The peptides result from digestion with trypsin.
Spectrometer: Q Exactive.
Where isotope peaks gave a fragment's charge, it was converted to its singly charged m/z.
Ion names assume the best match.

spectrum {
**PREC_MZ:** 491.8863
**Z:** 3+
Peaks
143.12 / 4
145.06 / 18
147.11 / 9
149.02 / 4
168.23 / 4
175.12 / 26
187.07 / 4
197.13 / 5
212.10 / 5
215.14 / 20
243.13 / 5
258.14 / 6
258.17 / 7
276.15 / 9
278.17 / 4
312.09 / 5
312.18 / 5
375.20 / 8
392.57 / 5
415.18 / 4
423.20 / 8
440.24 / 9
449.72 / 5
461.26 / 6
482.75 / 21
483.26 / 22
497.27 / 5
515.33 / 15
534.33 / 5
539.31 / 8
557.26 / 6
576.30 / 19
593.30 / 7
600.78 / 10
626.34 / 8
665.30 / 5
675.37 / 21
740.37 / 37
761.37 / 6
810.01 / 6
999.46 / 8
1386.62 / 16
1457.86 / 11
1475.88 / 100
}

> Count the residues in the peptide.
13 amino acid residues.

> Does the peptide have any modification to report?
No reportable modification.

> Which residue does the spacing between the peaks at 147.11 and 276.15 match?
The difference is 129.04, which corresponds to glutamate (E), residue mass 129.04.

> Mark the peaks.
147.11 y1+ +K; 276.15 y2+ +E; 761.37 y6+; 449.72 y7++ +H; 557.26 y9++ +NT; 600.78 y10++ +S; 665.30 y11++ +E; 1386.62 y12+ +G; 145.06 b2+ +SG; 258.14 y2-H2O+

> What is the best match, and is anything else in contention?
1. SGESNTHQDIEEK (confident, 99%)

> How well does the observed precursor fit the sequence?
The m/z should be 491.8866 in theory, so the error is -0.6 ppm.

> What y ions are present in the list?
y1, y2, y6, y7, y9, y10, y11 and y12.